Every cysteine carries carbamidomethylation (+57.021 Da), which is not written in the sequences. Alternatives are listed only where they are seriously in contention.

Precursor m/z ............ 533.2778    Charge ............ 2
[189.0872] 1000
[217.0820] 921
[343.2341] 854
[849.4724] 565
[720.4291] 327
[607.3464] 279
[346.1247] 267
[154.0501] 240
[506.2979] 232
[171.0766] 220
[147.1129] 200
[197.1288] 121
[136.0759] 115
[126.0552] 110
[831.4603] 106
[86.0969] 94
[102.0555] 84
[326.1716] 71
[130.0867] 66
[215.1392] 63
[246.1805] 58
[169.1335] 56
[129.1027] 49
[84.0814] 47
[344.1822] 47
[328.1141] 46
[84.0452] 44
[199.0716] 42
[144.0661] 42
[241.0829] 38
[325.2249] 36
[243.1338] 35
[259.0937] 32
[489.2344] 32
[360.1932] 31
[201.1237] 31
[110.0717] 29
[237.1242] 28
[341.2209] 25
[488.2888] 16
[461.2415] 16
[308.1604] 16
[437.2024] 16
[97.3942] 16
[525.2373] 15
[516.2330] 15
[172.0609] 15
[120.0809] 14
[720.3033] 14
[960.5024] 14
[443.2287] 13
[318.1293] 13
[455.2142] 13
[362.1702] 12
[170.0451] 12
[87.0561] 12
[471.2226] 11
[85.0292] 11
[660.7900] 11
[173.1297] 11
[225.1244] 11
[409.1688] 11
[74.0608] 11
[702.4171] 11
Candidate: SEELTYPVK
P(correct): 99%
Mods: none; Mass error: +1.9 ppm; Cleavages seen: 7 of 8; Observed mass: 1064.541 Da; Order not shown by the fragments: S1-E2
Peak labels: immonium T = 74.0608 | immonium E-18 = 84.0452 | immonium K-17 = 84.0814 | immonium L/I = 86.0969 | immonium E = 102.0555 | y1-18 = 129.1027 | y1-17 = 130.0867 | immonium Y = 136.0759 | y1 = 147.1129 | int PV-28 = 169.1335 | a2 = 189.0872 | int PV = 197.1288 | b2-18 = 199.0716 | int LT = 215.1392 | b2 = 217.0820 | int EL-18 = 225.1244 | int EE-18 = 241.0829 | int EL = 243.1338 | y2 = 246.1805 | int EE = 259.0937 | a3 = 318.1293 | y3-18 = 325.2249 | int ELT-18 = 326.1716 | b3-18 = 328.1141 | y3 = 343.2341 | int ELT = 344.1822 | b3 = 346.1247 | int YPV = 360.1932 | int TYP = 362.1702 | int TYPV = 461.2415 | y4-18 = 488.2888 | y4 = 506.2979 | y5 = 607.3464 | y6-18 = 702.4171 | y6 = 720.4291 | y7-18 = 831.4603 | y7 = 849.4724 | y8-18 = 960.5024

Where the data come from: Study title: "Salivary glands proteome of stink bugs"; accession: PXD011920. Recorded for this sample: material: salivary glands (mature females); extract: soluble protein, trypsin digest. The digesting enzyme was trypsin. Spectrometer: Q Exactive Plus.